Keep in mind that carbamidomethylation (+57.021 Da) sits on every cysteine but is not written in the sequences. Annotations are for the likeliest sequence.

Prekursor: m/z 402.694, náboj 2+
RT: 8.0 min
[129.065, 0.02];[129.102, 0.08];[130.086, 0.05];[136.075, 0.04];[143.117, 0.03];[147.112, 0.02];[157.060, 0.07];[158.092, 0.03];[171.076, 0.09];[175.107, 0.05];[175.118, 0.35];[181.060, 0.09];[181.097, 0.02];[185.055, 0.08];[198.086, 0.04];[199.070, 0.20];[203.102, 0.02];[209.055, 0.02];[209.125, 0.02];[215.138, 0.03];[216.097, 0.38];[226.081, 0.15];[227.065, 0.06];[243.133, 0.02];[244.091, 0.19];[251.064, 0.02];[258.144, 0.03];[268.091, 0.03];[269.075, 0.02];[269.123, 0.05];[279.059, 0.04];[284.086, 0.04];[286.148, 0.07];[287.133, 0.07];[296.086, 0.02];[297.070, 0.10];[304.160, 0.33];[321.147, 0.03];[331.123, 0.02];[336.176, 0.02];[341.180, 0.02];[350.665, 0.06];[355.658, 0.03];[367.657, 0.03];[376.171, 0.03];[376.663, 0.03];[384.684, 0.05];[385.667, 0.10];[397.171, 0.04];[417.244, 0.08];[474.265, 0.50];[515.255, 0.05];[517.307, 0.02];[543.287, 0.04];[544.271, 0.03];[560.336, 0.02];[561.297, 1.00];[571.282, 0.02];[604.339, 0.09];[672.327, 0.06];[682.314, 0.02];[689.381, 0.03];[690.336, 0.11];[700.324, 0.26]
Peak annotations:
ion	m/z
y1	175.12
y2	304.16
y3	417.24
y4	474.27
y5	561.30
y6	690.34
b2	244.09
b3	331.12
y1-NH3	158.09
y2-H2O	286.15
y2-NH3	287.13
y5-H2O	543.29
y5-NH3	544.27
y6-H2O	672.33
b2-H2O	226.08
b2-NH3	227.07
a2	216.10
internal IE-CO	215.14
internal IE	243.13
internal SGI	258.14
Call: NESGIER (confident, 99%)
Molecular formula: C31H53N11O14
Explained intensity: 61%
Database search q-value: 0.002
Order taken from the database: none

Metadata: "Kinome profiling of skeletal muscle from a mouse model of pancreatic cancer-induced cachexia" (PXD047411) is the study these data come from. Sample: Mus musculus. The study examines how pancreatic cancer-induced cachexia changes the active kinome of skeletal muscle. Mice received orthotopic pancreatic cancer cells or a sham surgery. Quadriceps muscle was collected when tumour-bearing mice showed cachexia and was profiled by kinase inhibitor bead enrichment and LC-MS/MS. Experimental condition: strain: C57BL/6J; material: quadriceps muscle; extract: multiplexed kinase inhibitor bead enrichment. Protein cleavage by trypsin. Precursors were fragmented using HCD; instrument: Q Exactive HF.